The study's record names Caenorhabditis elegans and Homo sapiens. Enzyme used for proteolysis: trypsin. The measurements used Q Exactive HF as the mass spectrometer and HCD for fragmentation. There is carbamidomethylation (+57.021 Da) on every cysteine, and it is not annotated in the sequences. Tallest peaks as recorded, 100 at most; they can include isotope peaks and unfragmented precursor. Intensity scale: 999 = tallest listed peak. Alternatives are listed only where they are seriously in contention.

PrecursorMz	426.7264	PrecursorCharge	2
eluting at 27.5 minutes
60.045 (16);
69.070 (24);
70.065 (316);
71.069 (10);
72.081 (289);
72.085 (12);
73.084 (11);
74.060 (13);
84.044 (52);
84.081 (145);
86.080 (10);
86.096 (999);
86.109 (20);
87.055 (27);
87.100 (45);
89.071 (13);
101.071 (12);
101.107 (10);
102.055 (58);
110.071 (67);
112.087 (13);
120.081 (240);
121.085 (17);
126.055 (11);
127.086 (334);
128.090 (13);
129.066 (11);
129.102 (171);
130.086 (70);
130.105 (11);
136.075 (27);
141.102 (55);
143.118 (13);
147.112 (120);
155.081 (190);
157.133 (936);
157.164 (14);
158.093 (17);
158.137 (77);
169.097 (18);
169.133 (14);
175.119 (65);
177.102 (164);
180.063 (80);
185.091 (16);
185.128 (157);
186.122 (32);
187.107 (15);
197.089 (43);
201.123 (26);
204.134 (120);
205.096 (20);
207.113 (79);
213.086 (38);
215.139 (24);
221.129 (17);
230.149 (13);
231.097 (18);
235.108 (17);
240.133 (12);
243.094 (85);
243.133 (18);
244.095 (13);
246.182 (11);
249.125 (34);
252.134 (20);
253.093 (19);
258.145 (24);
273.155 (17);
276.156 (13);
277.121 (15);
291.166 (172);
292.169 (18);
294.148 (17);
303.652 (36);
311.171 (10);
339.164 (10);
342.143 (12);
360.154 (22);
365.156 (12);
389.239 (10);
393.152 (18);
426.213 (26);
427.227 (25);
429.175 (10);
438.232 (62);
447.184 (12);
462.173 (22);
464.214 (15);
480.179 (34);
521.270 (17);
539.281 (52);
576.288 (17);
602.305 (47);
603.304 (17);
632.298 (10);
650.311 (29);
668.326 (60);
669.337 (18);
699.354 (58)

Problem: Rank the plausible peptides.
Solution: {"AIETFSGK": "very high, 99%"}

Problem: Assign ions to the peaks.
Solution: 147.112 (y1); 204.134 (y2); 291.166 (y3); 438.232 (y4); 539.281 (y5); 668.326 (y6); 185.128 (b2); 129.102 (y1-H2O); 130.086 (y1-NH3); 186.122 (y2-H2O); 187.107 (y2-NH3); 273.155 (y3-H2O); 521.270 (y5-H2O); 650.311 (y6-H2O); 157.133 (a2); 207.113 (internal FS-CO); 213.086 (internal ET-H2O); 215.139 (internal IE-CO); 221.129 (internal TF-CO); 231.097 (internal ET); 235.108 (internal FS); 243.133 (internal IE); 249.125 (internal TF); 60.045 (immonium S); 74.060 (immonium T); 84.044 (immonium E-H2O); 84.081 (immonium K-NH3); 86.096 (immonium L/I); 101.107 (immonium K); 102.055 (immonium E); 120.081 (immonium F); 87.100 (immonium L/I isotope); 121.085 (immonium F isotope); 130.105 (y1-H2O isotope); 158.137 (a2 isotope); 292.169 (y3 isotope)